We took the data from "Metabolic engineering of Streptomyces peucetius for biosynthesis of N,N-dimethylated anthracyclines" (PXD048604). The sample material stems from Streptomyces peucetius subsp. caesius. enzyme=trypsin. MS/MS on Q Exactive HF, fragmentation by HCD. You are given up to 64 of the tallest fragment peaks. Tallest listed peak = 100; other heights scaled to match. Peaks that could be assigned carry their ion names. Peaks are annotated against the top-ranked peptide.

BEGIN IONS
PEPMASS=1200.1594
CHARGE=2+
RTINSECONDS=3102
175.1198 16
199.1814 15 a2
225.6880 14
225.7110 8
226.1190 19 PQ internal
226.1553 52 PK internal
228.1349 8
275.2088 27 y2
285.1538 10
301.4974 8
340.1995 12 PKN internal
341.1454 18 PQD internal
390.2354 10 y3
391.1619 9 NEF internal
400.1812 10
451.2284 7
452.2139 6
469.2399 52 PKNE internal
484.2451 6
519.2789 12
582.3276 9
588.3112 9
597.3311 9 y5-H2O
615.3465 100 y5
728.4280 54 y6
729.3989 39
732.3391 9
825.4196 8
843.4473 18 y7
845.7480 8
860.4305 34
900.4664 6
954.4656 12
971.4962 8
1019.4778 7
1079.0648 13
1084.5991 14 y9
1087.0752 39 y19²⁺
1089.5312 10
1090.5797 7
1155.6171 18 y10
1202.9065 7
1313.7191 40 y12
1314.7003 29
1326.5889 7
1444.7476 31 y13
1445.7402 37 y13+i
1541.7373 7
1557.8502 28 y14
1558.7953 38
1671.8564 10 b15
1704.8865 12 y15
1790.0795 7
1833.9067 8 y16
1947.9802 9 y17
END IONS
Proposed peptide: LIPKNEFLMGTALQDLPQDKK (99%)
Formula: C108H179N27O32S
Theoretical neutral mass: 2398.2930 Da
Mass error: +4.7 ppm
Backbone bonds with an ion: 14 of 20
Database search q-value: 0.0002
Neutral mass: 2398.304 Da
Order taken from the database: P3-K4, G10-T11, L13-Q14, P17-Q18